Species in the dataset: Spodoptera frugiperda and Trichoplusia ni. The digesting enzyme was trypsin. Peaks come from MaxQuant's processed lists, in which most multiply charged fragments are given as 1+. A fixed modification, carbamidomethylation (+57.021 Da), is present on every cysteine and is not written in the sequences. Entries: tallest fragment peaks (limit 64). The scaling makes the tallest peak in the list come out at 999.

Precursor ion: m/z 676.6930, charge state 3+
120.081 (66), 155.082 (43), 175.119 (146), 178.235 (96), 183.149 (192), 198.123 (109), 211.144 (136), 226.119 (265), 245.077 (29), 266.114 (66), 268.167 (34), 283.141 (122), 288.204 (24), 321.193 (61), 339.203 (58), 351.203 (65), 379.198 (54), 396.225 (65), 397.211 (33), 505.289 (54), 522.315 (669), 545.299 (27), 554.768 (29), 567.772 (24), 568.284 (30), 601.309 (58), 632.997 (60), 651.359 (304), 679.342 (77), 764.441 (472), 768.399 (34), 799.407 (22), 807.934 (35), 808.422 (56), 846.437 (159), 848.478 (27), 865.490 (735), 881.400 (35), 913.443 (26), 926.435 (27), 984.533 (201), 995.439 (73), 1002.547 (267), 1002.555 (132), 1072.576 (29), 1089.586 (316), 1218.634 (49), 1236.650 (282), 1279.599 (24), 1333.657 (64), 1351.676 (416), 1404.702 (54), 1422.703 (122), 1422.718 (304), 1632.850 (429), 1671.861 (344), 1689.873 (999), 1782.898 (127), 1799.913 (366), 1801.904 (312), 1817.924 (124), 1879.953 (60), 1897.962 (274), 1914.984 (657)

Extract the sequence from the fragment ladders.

The precursor ion at m/z 676.6930 carries charge 3+, so its neutral mass is 2027.057 Da.

y ions: C-terminus first, starting mass water plus a proton (19.018):
y1 175.119: +156.101 = R
y2 288.204: +113.085 = L/I
y4 522.315: +234.111 = a gap that fits A + Y, or F + S, or H + P (order open)
y5 651.359: +129.044 = E
y6 764.441: +113.082 = L/I
y7 865.490: +101.049 = T
y8 1002.547: +137.057 = H
y9 1089.586: +87.039 = S
y10 1236.650: +147.064 = F
y11 1351.676: +115.026 = D
y12 1422.718: +71.042 = A
y14 1632.850: +210.132 = a gap that fits L/I + P (order open)
y15 1689.873: +57.023 = G
y16 1817.924: +128.051 = Q
y17 1914.984: +97.060 = P
MH+ - last y ion: 113.08 = L/I

For the b series, read from the N-terminus and start from a proton (1.007):
b2 211.144: +210.137 = a gap that fits L/I + P (order open)
b3 339.203: +128.059 = Q
b4 396.225: +57.022 = G

Together the steps give LPQG<gap 210.132>ADFSHTLE<gap 234.111>LR, with each open stretch written as its mass. L = Leu or Ile.

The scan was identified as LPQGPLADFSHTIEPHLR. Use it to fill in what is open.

PL weighs 210.137, for the gap of 210.132.
PH weighs 234.112, for the gap of 234.111.
Whole peptide: calculated 2027.059 Da, measured 2027.057.

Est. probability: 99%
Fragment annotation: 175.119 y1, 288.204 y2, 522.315 y4, 651.359 y5, 764.441 y6, 865.490 y7, 1002.547 y8, 1089.586 y9, 545.299 y9^2, 1236.650 y10, 1351.676 y11, 1422.718 y12, 768.399 y13^2, 1632.850 y14, 1689.873 y15, 1817.924 y16, 1914.984 y17, 211.144 b2, 339.203 b3, 396.225 b4, 505.289 y4-NH3, 984.533 y8-H2O, 1218.634 y10-H2O, 1333.657 y11-H2O, 1404.702 y12-H2O, 808.422 y14-NH3^2, 1671.861 y15-H2O, 1799.913 y16-H2O, 1897.962 y17-NH3, 321.193 b3-H2O, 379.198 b4-NH3, 183.149 a2, 155.082 GP internal, 198.123 PQ-CO internal, 226.119 PQ internal, 268.167 GPL internal, 283.141 PQG internal, 397.211 PLAD internal, 120.081 immonium F